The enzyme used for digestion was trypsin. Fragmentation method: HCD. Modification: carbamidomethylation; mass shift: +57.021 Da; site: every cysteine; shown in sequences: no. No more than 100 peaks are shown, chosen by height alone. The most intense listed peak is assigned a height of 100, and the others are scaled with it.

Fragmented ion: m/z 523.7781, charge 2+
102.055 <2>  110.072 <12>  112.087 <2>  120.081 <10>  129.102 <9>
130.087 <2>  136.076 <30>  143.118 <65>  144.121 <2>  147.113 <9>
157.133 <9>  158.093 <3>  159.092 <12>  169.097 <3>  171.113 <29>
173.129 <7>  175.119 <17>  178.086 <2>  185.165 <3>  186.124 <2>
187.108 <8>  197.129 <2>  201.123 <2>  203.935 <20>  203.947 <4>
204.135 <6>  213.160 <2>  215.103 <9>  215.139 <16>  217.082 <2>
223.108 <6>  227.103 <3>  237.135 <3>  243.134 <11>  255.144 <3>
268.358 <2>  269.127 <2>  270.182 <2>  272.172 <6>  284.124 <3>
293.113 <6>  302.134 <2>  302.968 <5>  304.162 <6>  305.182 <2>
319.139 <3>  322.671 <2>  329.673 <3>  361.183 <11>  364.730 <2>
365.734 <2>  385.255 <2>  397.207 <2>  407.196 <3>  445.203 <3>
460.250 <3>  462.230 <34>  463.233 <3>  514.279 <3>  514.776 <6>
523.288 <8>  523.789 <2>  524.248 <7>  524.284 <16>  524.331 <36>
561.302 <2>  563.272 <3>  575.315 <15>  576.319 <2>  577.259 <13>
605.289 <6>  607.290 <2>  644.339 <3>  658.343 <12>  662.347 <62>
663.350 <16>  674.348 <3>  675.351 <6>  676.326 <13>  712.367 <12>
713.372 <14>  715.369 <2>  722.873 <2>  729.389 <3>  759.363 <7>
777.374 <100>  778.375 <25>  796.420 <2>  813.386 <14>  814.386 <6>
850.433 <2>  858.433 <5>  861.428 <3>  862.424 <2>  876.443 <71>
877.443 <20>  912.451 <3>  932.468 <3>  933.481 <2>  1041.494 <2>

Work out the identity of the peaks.
175.119,y1 +R
304.162,y2 +Q[+0.9840]
361.183,y3 +G
462.230,y4 +T
575.315,y5 +I
662.347,y6 +S
777.374,y7 +D
876.443,y8 +V
171.113,b2 +GI
270.182,b3 +V
158.093,y1-NH3
445.203,y4-NH3
644.339,y6-H2O
322.671,y6-H2O++
759.363,y7-H2O
858.433,y8-H2O
143.118,a2
514.776,prec-H2O++
173.129,SI-CO internal
185.165,IV-CO internal
187.108,VD-CO internal
197.129,IT-H2O internal
201.123,SI internal
213.160,IV internal
215.103,VD internal
215.139,IT internal
284.124,VDS-H2O internal
302.134,VDS internal
112.087,imm R-NH3
144.121,a2 isotope
463.233,y4 isotope
576.319,y5 isotope
663.350,y6 isotope
778.375,y7 isotope
877.443,y8 isotope

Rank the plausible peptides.
GIVDSITGQ[+0.9840]R
Certainty: confident, 99%